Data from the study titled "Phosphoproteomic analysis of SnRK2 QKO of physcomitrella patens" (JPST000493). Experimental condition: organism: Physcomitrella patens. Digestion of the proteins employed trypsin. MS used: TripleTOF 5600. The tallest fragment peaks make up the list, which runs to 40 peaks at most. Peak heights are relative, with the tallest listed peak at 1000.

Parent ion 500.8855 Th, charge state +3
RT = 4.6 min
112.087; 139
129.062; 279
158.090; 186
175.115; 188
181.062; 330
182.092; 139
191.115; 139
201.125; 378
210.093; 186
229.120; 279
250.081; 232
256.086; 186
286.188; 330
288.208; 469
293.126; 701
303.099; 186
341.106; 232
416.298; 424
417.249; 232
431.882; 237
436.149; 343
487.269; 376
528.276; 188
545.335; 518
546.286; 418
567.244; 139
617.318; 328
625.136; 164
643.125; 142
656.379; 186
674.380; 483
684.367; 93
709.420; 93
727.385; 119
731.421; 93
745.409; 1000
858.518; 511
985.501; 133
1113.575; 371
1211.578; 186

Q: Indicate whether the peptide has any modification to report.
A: Affirmative: carbamidomethylation on C2 and phosphorylation on S3.

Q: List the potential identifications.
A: EC[+57.0215]S[+79.9663]ADLAEELRK 99%

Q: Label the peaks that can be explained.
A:
mz,ion
112.087,Imm-R-NH3
201.125,int DL-CO
229.120,int DL
286.188,y2-NH3
416.298,y3
487.269,y8++
528.276,int EELR
545.335,y4
625.136,b5-H2O
656.379,y5-H2O
674.380,y5
745.409,y6
858.518,y7
1113.575,y10-H3PO4
1211.578,y10